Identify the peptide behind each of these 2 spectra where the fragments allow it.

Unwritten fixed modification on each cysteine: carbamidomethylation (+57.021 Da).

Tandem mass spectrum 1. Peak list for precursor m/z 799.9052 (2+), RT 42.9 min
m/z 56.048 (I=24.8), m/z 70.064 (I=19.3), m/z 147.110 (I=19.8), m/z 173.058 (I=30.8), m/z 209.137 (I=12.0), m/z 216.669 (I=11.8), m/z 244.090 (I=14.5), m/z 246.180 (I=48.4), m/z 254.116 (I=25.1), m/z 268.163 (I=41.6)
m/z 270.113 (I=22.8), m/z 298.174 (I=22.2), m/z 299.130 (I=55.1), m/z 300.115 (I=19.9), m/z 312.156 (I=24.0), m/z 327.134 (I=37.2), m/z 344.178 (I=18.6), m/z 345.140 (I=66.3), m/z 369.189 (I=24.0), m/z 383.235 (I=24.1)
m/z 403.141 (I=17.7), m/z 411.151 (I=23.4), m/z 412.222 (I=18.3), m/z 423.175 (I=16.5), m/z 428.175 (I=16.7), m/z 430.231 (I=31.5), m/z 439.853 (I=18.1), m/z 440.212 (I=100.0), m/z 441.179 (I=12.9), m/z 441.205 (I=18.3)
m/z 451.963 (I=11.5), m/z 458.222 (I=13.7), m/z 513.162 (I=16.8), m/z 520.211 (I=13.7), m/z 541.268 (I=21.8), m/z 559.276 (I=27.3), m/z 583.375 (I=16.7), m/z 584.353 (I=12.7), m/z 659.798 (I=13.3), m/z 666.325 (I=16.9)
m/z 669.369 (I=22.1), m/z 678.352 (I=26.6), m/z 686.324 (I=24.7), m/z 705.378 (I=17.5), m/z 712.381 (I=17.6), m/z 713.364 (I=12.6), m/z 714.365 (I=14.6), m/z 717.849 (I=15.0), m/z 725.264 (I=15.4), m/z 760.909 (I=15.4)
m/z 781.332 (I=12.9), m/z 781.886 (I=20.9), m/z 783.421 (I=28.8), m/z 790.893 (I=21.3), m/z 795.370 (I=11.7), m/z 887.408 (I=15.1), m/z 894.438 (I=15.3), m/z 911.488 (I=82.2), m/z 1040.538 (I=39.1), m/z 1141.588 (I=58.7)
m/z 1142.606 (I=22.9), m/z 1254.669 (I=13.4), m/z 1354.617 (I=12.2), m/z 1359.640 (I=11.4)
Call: GDATLTEGAAESLHVK
Conf.: likely
Alternative assignments: none found
Neutral mass: 1597.796 Da
Fragment assignments: {"173.058": "b2", "244.090": "b3", "246.180": "y2", "327.134": "b4-H2O", "344.178": "internal LTE", "345.140": "b4", "383.235": "y3", "440.212": "b5-H2O", "458.222": "b5", "541.268": "b6-H2O", "559.276": "b6", "669.369": "y13-H2O 2+", "678.352": "y13 2+", "705.378": "y14-NH3 2+", "717.849": "b15-H2O 2+", "783.421": "y7", "790.893": "precursor-H2O 2+", "887.408": "b10", "911.488": "y9", "1040.538": "y10", "1141.588": "y11", "1254.669": "y12"}

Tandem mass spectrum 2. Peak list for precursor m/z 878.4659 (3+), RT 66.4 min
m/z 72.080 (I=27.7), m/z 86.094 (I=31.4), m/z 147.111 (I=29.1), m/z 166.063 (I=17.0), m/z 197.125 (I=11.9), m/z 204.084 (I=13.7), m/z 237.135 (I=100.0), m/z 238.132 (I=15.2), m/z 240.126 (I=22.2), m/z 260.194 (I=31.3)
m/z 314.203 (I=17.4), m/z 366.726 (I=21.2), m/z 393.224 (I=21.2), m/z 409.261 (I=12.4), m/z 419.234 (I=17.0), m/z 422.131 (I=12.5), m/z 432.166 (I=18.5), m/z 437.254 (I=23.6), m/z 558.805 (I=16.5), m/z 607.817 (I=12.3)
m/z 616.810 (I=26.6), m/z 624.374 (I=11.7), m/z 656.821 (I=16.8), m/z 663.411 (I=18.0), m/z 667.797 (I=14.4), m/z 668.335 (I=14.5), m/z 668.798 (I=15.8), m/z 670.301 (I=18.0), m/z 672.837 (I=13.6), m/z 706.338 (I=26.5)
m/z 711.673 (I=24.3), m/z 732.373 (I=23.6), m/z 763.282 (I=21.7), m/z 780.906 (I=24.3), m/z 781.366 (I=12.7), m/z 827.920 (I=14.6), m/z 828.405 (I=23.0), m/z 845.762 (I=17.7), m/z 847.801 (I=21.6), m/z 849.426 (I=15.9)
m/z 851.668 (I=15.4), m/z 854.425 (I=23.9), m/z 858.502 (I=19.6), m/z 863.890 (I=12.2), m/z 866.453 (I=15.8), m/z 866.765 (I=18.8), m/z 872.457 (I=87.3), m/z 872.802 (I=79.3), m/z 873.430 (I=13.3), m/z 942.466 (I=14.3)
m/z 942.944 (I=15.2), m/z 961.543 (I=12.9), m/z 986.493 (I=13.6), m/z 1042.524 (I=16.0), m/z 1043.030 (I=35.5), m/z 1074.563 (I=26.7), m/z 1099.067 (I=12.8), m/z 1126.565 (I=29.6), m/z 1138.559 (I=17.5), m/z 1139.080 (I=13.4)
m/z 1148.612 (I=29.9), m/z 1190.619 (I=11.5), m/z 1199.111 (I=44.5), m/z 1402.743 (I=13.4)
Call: VHTVLISTQHDETVTNDEIAAVLK
Conf.: likely
Alternative assignments: none found
Neutral mass: 2632.376 Da
Fragment assignments: {"72.080": "imm. V", "86.094": "imm. L/I", "147.111": "y1", "237.135": "b2", "260.194": "y2", "366.726": "b7-H2O 2+", "419.234": "b4-H2O", "437.254": "b4", "558.805": "b10 2+", "607.817": "b11-NH3 2+", "663.411": "b6", "780.906": "b14 2+", "827.920": "y15 2+", "858.502": "y8", "872.457": "precursor-H2O 3+", "872.802": "precursor-NH3 3+", "942.466": "y17 2+", "961.543": "b9-H2O", "1042.524": "y19 2+", "1043.030": "y19 2+ iso1", "1099.067": "y20 2+", "1148.612": "y21 2+", "1190.619": "y22-NH3 2+", "1199.111": "y22 2+", "1402.743": "y13"}

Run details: The sample originates from Morus alba. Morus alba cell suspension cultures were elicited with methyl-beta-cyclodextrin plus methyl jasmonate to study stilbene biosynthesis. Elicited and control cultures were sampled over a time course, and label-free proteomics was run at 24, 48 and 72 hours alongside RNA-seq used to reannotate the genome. Conditions of this sample: material: suspension culture cells; extract: total protein, phenol extraction, tryptic digest; treatment: control (unelicited); time: 72 h. For digestion, trypsin was used. The instrument in this experiment was 6550 iFunnel Q-TOF LC/MS; ions were fragmented by CID.